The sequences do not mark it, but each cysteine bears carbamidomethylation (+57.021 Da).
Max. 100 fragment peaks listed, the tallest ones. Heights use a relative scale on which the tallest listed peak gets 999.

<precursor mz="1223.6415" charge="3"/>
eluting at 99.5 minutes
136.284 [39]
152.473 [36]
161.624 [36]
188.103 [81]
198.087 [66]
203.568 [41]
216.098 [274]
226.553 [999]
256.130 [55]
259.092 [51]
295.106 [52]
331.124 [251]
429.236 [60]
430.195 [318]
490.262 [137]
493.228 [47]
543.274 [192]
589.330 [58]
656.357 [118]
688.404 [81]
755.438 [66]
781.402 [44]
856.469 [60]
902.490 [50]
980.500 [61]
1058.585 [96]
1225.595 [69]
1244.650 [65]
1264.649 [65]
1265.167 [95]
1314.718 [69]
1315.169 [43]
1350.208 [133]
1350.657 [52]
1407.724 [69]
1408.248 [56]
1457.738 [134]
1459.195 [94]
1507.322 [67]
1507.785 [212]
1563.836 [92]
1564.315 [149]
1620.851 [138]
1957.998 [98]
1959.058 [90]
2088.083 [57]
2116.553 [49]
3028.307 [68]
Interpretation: NTDVILVTDAVSGLLAEPLKMDEWGVDVVVSGAQK, probability 90%
Mods: none
Formula: C162H266N40O54S
Calculated monoisotopic mass: 3667.9019 Da
Matched intensity: 44%
Bond coverage: 15 of 34
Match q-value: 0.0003
Neutral mass: 3667.903 Da
Stretches of unproven order: N1-T2, D9-V11, S12-E17, P18-E23, G25-V26, D27-V28, S31-K35
Ion assignments: 430.195 b4+, 216.098 b2+, 331.124 b3+, 543.274 b5+, 490.262 y5+, 1457.738 y28++, 656.357 b6+, 1957.998 y18+, 1058.585 y11+, 1563.836 y30++, 188.103 a2+, 688.404 y7+, 198.087 b2-H2O+, 755.438 b7+, 1244.650 y12+, 1264.649 y24++, 856.469 b8+, 429.236 int TDVI, 589.330 y6+, 902.490 y9+

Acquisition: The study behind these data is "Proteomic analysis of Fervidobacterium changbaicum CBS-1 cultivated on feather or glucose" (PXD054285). The specimen is from Fervidobacterium changbaicum. Conditions of this sample: strain: CBS-1; genome: CP026721. The digestion used trypsin. MS used: Orbitrap Exploris 480.